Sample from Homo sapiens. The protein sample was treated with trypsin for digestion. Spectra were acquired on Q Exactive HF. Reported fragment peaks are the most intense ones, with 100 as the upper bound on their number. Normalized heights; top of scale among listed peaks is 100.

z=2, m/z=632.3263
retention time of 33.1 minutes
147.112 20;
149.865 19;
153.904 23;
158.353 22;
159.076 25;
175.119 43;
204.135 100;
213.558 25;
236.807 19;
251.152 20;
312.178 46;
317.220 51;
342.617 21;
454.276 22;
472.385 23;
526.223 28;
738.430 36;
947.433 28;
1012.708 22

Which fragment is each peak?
{"147.11": "y1 +K", "204.14": "y2 +G", "317.22": "y3 +L", "454.28": "y4 +H", "738.43": "y7 +VQG", "159.08": "b2 +SA", "526.22": "b5 +TEH", "947.43": "b9", "251.15": "internal-HL"}

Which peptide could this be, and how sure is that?
SATEHVQGHLGK
Confidence: 99%

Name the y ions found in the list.
y1, y2, y3, y4 and y7.

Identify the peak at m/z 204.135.
m/z 204.135, ion y2, the last 2 residues (GK), charge 1+.